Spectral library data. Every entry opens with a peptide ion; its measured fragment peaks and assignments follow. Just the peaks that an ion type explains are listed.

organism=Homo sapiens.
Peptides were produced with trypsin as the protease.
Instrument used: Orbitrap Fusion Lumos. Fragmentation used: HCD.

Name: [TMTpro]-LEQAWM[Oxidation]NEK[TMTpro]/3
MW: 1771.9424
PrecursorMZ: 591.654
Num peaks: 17
159.09 450 immonium W
305.21 209 whole tag
390.30 56 a1
418.30 417 b1
451.32 999 y1
547.34 193 b2
562.35 50 y2-H2O
580.36 192 y2
675.40 314 b3
677.38 87 y3-NH3
694.40 361 y3
718.44 82 a4
746.44 791 b4
777.44 97 y4-CH4SO
841.44 95 y4
904.52 82 a5
932.51 144 b5
Est. probability: 0.99

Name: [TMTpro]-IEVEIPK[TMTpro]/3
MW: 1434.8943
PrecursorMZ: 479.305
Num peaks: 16
229.12 19 int EV
274.69 500 y2++
305.21 67 whole tag
390.30 30 a1
418.30 134 b1
451.32 500 y1
519.35 12 a2
547.34 320 b2
548.37 907 y2
618.41 31 a3
646.41 308 b3
661.46 12 y3
747.46 91 a4
775.45 999 b4
860.54 20 a5
888.53 98 b5
Est. probability: 0.95

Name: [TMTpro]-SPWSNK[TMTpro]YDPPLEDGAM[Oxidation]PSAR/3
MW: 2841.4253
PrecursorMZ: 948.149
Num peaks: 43
175.12 36 y1
305.21 61 whole tag
364.25 39 a1
392.25 239 b1
413.21 32 y4-NH3
430.24 86 y4
513.28 17 y5-CH4SO
552.27 18 int PPLED
596.80 64 y12-CH4SO++
628.80 35 y12++
641.34 234 y7-CH4SO
647.38 26 a3
654.88 55 b6++
675.38 38 b3
705.33 113 y7
736.41 62 b7++
756.36 37 y8-CH4SO
762.41 21 b4
784.92 24 b8-H2O++
793.93 902 b8++
820.36 21 y8
825.44 23 int NK[TMTpro]YD
842.45 18 b9++
876.45 24 b5
885.40 15 y9-CH4SO
926.81 174 precursor-CH4SO+++
927.15 332 precursor-CH4SO+++ iso1
942.48 19 precursor-NH3+++
998.49 22 y10-CH4SO
1012.04 13 b12++
1069.55 22 b13++
1070.05 38 b13++ iso1
1095.54 70 y11-CH4SO
1159.54 33 y11
1192.59 999 y12-CH4SO
1226.09 15 y19++
1226.60 38 y19++ iso1
1238.58 29 y12-H2O
1256.59 375 y12
1307.62 31 y13-CH4SO
1371.62 15 y13
1470.68 14 y14-CH4SO
1586.84 44 b8
Est. probability: 0.99

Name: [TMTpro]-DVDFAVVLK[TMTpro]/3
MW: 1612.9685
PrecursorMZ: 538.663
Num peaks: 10
120.08 234 immonium F
226.16 16 y1++
305.21 87 whole tag
451.32 999 y1
564.40 77 y2
634.34 37 b3
663.47 24 y3
781.40 37 b4
852.44 83 b5
951.51 31 b6
Est. probability: 0.95